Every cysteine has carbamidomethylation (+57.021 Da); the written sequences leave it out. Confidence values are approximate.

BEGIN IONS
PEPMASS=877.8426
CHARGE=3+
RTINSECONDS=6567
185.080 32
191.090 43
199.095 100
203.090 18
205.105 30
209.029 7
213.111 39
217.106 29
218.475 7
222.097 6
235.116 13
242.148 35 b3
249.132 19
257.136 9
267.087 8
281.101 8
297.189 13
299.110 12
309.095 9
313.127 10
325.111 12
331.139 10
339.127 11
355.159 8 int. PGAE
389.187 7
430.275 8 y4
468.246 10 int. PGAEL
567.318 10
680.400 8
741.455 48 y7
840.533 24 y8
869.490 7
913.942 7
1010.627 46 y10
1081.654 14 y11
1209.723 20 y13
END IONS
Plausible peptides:
1. VAAMPGAELVISAIVGAAGLVPTLAAIR [90%]
Mods: none; Calculated mass: 2630.5193 Da; Cleavages seen: 7 of 27; Protein: 1-deoxy-D-xylulose 5-phosphate reductoisomerase (dxr, A0A0K2GA35); Organism: Nitrospira moscoviensis; Measured neutral mass: 2630.506 Da; Order not shown by the fragments: V1-A3, M4-V15, G16-A17, G19-L20, P22-L24, A25-R28

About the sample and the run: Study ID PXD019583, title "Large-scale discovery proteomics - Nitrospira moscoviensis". The sample material stems from Nitrospira moscoviensis. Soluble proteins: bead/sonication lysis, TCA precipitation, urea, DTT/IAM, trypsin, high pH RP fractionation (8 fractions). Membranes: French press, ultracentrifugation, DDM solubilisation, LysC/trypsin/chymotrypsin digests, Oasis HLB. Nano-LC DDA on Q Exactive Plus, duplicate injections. Sample details: run type: fraction series; strain: M-1; genome: NZ_CP011801.1; material: cells; medium: NOB mineral salts medium with nitrite; setting: membrane bioreactor, steady state; extract: soluble protein fraction, high pH reversed-phase fractionated; fraction: high pH fraction 8. The proteins were cleaved with trypsin.